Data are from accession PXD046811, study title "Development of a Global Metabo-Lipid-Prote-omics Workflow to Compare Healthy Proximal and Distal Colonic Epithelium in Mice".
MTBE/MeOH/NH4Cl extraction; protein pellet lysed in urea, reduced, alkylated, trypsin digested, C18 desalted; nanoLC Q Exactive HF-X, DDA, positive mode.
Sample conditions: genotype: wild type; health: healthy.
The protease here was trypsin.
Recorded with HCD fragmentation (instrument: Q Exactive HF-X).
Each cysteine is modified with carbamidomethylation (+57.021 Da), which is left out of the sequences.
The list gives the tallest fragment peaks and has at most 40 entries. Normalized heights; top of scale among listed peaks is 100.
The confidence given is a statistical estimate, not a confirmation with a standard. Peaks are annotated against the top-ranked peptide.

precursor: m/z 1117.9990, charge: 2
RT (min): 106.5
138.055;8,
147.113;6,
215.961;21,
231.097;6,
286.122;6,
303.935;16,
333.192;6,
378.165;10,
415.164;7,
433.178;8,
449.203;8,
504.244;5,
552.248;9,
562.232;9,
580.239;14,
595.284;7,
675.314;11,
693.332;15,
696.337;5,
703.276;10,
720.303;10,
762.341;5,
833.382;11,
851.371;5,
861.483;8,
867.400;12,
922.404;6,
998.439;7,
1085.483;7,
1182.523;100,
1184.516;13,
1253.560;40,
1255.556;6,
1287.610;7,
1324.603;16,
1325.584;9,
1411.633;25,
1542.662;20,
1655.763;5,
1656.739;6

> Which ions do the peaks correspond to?
147.113,y1
333.192,y2
595.284,y4
696.337,y5
867.400,y7
998.439,y8
1085.483,y9
1182.523,y10
1253.560,y11
1324.603,y12
1411.633,y13
1542.662,y14
1655.763,y15
433.178,b4
580.239,b5
693.332,b6
286.122,b3-H2O
415.164,b4-H2O
562.232,b5-H2O
675.314,b6-H2O
552.248,a5
231.097,int TE
378.165,int TEF
449.203,int ATEF

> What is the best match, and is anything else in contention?
1. MATEFIMSAAPSMGNTDFWK 99%

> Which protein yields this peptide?
Protein mono-ADP-ribosyltransferase PARP4 (Parp4, E9PYK3), residues 929 to 948.

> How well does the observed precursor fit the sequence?
Taking 1117.9996 as the calculated m/z, the error equals -0.5 ppm.

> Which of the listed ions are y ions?
y1, y2, y4, y5, y7, y8, y9, y10, y11, y12, y13, y14 and y15.